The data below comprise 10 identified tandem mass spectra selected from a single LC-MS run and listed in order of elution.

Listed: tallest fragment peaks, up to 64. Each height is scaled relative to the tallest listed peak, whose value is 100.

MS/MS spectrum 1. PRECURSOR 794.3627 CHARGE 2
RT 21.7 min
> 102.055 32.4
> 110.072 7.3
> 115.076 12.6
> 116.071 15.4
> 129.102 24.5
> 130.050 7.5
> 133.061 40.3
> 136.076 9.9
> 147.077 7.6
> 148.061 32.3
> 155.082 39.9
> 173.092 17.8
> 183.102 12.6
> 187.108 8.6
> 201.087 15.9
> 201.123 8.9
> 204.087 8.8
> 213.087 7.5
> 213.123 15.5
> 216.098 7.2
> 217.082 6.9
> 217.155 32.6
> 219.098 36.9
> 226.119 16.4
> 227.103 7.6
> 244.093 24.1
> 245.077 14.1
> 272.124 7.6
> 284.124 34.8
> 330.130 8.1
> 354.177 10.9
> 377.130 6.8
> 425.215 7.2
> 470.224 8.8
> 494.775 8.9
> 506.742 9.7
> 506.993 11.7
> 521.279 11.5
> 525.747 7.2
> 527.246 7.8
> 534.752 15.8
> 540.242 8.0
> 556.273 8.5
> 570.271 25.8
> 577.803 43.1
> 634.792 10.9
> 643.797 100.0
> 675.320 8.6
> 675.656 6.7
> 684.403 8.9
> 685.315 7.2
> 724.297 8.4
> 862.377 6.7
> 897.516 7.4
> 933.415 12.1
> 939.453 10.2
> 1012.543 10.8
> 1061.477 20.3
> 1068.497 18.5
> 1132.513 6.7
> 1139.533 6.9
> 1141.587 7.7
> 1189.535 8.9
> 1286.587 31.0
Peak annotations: y1 +E = 148.061, y2 +A = 219.098, y8 = 862.377, y9 +A = 933.415, y11 +GA = 1061.477, y12 +A = 1132.513, y13 +G = 1189.535, y14 +P = 1286.587, y14^2+ = 643.797, b2 +AT = 173.092, b6 = 527.246, b15^2+ = 685.315, y1-18 = 130.050, y2-18 = 201.087, y3-18 = 330.130, y14-18^2+ = 634.792, b2-18 = 155.082, b3-18 = 284.124, PGA internal = 226.119, EP internal = 227.103, EAA internal = 272.124, PGAGA internal = 354.177, PGAGAA internal = 425.215, imm. E = 102.055
Call: ATEPGAGAADKEAAEAE (confidence 0.99)

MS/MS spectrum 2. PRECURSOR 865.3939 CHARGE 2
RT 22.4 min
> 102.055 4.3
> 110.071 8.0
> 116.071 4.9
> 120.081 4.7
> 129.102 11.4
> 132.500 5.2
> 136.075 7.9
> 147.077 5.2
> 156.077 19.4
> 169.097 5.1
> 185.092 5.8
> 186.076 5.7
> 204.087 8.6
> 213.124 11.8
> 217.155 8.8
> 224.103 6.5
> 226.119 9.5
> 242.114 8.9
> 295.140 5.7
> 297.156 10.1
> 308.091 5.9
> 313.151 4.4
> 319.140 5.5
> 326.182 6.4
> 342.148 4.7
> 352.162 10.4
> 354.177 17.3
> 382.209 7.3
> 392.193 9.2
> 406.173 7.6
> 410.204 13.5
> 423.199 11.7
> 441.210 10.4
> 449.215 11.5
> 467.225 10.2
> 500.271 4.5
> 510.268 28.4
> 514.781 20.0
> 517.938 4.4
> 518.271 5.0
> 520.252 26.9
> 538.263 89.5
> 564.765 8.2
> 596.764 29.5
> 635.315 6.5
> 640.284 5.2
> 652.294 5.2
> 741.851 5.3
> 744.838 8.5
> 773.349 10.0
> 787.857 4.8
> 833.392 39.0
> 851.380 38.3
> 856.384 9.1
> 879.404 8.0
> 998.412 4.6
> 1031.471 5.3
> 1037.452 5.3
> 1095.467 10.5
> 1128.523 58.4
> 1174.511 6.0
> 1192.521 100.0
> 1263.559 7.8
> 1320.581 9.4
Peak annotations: y1 +H = 156.077, y2 +Y = 319.140, y3 +S = 406.173, y5 +PH = 640.284, y8 +PGG = 851.380, y9 +M(ox) = 998.412, y10 +P = 1095.467, y11 +P = 1192.521, y11^2+ = 596.764, y12 +A = 1263.559, y13 +G = 1320.581, y15^2+ +PA = 744.838, y16^2+ +G = 773.349, b2 +PS = 185.092, b3 +G = 242.114, b5 +PA = 410.204, b6 +G = 467.225, b7 +A = 538.263, b8 +P = 635.315, b10 +PM(ox) = 879.404, b17^2+ = 787.857, y10-64 = 1031.471, y11-64 = 1128.523, y11-18 = 1174.511, y11-64^2+ = 564.765, b3-18 = 224.103, b5-18 = 392.193, b6-18 = 449.215, b7-18 = 520.252, a5 = 382.209, a7 = 510.268, p-64^2+ = 833.392, p-18^2+ = 856.384, PA internal = 169.097, GPA internal = 226.119, PAGA internal = 297.156, SGPA internal = 313.151, PPM(ox) internal = 342.148, imm. H = 110.071, imm. Y = 136.075
Call: PSGPAGAPPM(ox)PGGPHSYH (confidence 0.99)

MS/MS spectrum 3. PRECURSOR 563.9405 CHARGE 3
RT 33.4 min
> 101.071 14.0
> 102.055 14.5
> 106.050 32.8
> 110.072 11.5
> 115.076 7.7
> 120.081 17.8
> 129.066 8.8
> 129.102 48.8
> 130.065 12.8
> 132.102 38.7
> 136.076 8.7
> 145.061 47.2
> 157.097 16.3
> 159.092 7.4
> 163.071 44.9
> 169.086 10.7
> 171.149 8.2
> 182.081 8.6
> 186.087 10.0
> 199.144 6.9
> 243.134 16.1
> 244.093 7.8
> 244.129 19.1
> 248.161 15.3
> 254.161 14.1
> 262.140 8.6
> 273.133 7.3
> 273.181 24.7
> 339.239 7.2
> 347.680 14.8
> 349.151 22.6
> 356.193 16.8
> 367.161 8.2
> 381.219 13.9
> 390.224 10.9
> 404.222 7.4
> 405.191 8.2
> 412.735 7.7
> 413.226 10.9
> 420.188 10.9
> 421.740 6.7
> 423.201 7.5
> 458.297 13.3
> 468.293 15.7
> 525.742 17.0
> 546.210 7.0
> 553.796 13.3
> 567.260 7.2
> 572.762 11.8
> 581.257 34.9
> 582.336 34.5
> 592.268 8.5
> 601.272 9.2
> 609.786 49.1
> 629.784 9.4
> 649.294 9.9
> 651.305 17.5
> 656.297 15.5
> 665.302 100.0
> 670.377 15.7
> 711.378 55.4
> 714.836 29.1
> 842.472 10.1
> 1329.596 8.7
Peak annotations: y1 +S = 106.050, y2 +G = 163.071, y3 +V = 262.140, b10^2+ = 572.762, b11^2+ +G = 601.272, b12 +Q = 1329.596, b12^2+ = 665.302, b13^2+ +V = 714.836, y2-18 = 145.061, y3-18 = 244.129, b11-18^2+ = 592.268, b12-18^2+ = 656.297, imm. Q = 101.071, imm. E = 102.055, imm. H = 110.072, imm. W = 159.092
Call: APHTPHETWSGQVVGS (confidence 0.90)

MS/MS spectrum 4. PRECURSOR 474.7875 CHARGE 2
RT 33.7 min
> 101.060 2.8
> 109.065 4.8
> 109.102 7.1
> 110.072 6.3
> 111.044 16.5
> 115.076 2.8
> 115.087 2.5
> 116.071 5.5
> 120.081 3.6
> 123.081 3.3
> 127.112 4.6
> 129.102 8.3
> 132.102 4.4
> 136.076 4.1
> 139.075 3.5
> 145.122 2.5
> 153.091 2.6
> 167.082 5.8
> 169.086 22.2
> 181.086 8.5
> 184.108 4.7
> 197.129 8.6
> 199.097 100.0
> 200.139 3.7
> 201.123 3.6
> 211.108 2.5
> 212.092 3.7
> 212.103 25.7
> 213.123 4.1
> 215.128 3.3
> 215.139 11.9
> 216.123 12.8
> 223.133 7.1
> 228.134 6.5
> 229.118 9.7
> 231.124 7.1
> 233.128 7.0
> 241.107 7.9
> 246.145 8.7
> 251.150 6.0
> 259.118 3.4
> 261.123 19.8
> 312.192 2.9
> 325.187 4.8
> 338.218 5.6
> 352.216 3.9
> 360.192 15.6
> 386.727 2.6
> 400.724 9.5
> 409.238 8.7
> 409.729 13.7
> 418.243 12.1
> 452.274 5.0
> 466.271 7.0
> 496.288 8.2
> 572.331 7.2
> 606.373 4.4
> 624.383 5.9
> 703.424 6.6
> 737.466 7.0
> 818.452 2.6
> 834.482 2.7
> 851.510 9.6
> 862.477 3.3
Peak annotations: y1 +L = 132.102, y2 +N = 246.145, y4 +HL = 496.288, y5 +K = 624.383, y6 +L = 737.466, y7 +N = 851.510, b2 +PN = 212.103, b3 +L = 325.187, b6 +KHL = 703.424, b6^2+ = 352.216, b7^2+ +N = 409.238, y2-18 = 228.134, y2-17 = 229.118, y7-17 = 834.482, b5-18 = 572.331, b7-17^2+ = 400.724, a2 = 184.108, p-17^2+ = 466.271, imm. H = 110.072
Call: PNLKHLNL (confidence 0.99)

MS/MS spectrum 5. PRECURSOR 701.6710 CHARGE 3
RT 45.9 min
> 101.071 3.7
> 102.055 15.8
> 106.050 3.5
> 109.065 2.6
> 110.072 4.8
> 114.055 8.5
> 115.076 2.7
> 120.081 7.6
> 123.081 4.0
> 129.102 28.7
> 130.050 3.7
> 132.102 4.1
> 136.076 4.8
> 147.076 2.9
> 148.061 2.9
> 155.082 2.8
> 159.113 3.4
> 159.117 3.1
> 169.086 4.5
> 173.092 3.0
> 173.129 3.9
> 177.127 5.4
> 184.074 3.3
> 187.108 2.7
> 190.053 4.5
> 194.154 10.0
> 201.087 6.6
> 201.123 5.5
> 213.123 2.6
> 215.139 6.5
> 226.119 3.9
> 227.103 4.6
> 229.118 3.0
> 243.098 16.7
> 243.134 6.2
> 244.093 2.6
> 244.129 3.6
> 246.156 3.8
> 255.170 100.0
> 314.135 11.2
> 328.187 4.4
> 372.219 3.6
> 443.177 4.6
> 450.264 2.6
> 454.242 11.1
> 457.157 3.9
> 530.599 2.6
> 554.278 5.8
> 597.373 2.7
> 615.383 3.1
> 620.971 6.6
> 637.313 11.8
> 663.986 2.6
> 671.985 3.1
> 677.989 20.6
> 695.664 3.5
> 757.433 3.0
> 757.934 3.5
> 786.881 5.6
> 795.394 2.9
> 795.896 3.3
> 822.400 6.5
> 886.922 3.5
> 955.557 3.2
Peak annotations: y2 +RA = 246.156, y15^2+ = 795.394, y18^3+ +AEA = 620.971, y19^3+ +E = 663.986, b1 +(ac)-A = 114.055, b2 +E = 243.098, b3 +A = 314.135, b4 +E = 443.177, y15-17^2+ = 786.881, y16-17^2+ = 822.400, y17-17^2+ = 886.922, p-18^3+ = 695.664, imm. E = 102.055, y15^2+ isotope = 795.896
Call: (ac)-AEAEAGGDEARCVRLSAERA (confidence 0.90)

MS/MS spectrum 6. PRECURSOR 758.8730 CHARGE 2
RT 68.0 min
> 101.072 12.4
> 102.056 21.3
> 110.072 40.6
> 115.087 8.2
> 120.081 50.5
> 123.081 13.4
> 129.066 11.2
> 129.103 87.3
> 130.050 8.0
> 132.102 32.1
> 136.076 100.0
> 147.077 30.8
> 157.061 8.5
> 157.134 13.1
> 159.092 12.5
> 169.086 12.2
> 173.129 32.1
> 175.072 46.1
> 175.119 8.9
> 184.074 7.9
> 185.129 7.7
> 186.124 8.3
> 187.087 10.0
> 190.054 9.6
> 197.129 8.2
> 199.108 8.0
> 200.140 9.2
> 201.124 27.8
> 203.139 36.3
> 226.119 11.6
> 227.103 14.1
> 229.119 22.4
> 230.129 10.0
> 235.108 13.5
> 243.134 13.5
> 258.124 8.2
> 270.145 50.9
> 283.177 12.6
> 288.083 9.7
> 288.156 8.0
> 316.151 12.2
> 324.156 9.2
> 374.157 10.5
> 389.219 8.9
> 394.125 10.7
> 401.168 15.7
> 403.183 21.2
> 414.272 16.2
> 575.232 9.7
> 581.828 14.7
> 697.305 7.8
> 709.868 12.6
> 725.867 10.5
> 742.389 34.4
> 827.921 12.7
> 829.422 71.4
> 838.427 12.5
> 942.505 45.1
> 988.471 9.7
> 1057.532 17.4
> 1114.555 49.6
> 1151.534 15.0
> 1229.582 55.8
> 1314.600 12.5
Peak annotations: y1 +L = 132.102, y2 +A = 203.139, y6 = 742.389, y7 +S = 829.422, y8 +L = 942.505, y9 +D = 1057.532, y10 +G = 1114.555, y11 +D = 1229.582, b2 +SS = 175.072, b3 +L = 288.156, b4 +D = 403.183, b6 +GD = 575.232, b10 = 988.471, b11 +Y = 1151.534, b12 +Y = 1314.600, y2-18 = 185.129, b2-18 = 157.061, b3-18 = 270.145, a2 = 147.077, SL-28 internal = 173.129, SL internal = 201.124, LD internal = 229.119, YA internal = 235.108, DGD internal = 288.083, SLD internal = 316.151, LDGD internal = 401.168, imm. Y = 136.076
Call: SSLDGDLSGRYYAL (confidence 0.99)

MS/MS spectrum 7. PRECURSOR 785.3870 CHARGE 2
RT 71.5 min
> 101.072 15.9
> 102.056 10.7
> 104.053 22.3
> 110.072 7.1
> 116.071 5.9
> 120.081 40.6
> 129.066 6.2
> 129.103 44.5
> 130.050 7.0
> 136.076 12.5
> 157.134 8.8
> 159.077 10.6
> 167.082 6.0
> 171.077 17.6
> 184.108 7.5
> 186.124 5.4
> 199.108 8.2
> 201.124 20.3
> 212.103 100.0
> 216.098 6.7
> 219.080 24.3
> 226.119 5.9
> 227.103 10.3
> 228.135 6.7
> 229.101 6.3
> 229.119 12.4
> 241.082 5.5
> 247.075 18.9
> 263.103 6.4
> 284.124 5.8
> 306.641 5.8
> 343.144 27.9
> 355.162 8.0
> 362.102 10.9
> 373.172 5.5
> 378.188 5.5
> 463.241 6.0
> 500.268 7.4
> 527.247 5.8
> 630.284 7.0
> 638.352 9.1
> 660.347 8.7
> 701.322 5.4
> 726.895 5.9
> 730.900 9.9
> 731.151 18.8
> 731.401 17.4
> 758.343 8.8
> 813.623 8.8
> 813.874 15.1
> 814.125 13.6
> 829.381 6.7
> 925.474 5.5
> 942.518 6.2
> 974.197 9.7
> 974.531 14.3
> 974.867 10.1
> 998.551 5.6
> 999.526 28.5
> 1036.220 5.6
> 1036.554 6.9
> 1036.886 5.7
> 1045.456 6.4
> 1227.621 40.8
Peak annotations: y6 = 660.347, y9 +PEL = 999.526, y9^2+ = 500.268, y11 +PM = 1227.621, b2 +PN = 212.103, b3 +M = 343.144, y2-18 = 129.066, a2 = 184.108, imm. E = 102.056, imm. M = 104.053, imm. Y = 136.076
Call: PNMPMPELPRPYGA (confidence 0.90)

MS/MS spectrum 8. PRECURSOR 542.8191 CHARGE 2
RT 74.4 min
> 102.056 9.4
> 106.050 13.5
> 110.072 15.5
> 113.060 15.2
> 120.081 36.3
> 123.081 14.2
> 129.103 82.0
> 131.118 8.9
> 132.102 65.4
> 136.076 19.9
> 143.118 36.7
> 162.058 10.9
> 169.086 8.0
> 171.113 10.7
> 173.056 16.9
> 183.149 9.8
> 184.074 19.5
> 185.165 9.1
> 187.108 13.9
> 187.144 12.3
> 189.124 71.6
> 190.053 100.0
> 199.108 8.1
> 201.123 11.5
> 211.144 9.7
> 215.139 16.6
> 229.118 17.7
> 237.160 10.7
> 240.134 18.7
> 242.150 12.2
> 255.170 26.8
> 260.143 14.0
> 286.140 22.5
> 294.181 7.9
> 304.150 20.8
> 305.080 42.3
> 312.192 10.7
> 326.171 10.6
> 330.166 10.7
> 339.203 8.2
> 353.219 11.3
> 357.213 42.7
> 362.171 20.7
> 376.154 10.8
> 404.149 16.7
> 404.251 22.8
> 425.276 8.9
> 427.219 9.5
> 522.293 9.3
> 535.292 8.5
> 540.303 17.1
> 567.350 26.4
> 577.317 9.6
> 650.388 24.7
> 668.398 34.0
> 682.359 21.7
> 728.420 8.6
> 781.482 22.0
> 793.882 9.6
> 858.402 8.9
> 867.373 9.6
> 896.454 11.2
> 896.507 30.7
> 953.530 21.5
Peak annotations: y1 +L = 132.102, y2 +G = 189.124, y3 +D = 304.150, y7 = 728.420, b3 +KID = 357.213, b5 +PL = 567.350, b6 +T = 668.398, b7 +L = 781.482, b8 +D = 896.507, b9 +G = 953.530, y2-18 = 171.113, y3-18 = 286.140, b3-18 = 339.203, b6-18 = 650.388, PLT-18 internal = 294.181, PLT internal = 312.192, IDP internal = 326.171, TLD internal = 330.166, PLTL internal = 425.276, DPLT internal = 427.219, PLTLD internal = 540.303
Call: KIDPLTLDGL (confidence 0.99)

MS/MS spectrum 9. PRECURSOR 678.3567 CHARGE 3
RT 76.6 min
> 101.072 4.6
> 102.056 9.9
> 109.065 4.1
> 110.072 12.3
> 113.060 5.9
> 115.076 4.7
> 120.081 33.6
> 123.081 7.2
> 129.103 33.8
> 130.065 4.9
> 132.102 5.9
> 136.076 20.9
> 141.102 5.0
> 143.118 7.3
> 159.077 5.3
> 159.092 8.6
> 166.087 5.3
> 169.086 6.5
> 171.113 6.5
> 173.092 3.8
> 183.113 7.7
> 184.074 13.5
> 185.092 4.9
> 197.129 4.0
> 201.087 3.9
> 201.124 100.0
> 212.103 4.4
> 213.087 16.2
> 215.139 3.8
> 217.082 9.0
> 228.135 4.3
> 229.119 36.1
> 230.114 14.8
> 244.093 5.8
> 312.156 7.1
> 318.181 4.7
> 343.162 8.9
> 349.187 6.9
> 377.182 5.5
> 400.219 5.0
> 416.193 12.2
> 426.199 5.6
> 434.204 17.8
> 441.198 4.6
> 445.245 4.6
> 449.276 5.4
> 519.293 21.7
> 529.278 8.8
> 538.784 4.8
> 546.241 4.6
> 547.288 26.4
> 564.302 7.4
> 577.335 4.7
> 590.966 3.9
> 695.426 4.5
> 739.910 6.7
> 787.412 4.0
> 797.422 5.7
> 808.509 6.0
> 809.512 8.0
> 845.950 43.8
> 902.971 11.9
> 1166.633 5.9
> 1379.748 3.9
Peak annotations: y9 = 1166.633, y11 +NV = 1379.748, y12^2+ +V = 739.910, y13^2+ +D = 797.422, y14^2+ +P = 845.950, y14^3+ = 564.302, y15^2+ +N = 902.971, b2 +DL = 229.119, b3 +N = 343.162, b13^2+ = 787.412, a2 = 201.124, PDV internal = 312.156, NPDV internal = 426.199, imm. Q = 101.072, imm. E = 102.056, imm. F = 120.081
Call: DLNPDVNVFQRKFVNEV (confidence 0.90)

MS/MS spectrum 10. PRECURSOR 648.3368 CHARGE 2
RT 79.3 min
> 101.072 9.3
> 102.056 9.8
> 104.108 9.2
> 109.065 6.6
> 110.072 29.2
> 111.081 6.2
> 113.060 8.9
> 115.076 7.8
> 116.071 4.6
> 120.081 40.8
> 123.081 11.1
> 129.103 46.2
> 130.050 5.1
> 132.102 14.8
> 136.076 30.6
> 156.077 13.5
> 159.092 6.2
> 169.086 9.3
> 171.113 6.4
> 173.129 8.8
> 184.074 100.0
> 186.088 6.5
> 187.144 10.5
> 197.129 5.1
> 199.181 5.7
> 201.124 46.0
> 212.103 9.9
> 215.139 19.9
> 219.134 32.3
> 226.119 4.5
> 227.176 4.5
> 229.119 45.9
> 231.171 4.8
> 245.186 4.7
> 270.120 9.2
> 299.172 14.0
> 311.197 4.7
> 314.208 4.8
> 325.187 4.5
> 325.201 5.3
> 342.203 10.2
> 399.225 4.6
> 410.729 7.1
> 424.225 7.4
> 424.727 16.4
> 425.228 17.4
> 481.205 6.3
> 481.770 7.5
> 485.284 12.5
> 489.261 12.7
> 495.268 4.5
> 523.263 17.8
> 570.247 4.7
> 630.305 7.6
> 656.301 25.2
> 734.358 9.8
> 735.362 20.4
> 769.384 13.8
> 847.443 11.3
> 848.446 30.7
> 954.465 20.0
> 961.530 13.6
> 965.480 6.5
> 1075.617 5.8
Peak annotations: y1 +H = 156.077, y2 +N = 270.120, y6 = 656.301, y7 +I = 769.384, y9 +GQ = 954.465, b2 +DL = 229.119, b3 +L = 342.203, b4 +G = 399.225, a2 = 201.124, a3 = 314.208, LGQ internal = 299.172, imm. Q = 101.072, imm. E = 102.056, imm. H = 110.072
Call: DLLGQIGSLENH (confidence 0.99)

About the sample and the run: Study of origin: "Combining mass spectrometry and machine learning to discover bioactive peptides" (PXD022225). Species of origin: Mus musculus. Heat-stabilized tissue extracted with 0.5% acetic acid or 6 M urea, 10 kDa MWCO filtration, C8 StageTips, no reduction/alkylation; nano-LC C18 160 min gradient on Q Exactive/QE HF, top6 HCD DDA. Sample conditions: material: brain; strain: C57BL/KS; genotype: Lepr db/+; health: lean control; time: age 15 weeks. The peptides under study were measured in the absence of a protease digestion step. Fragmentation was carried out by HCD.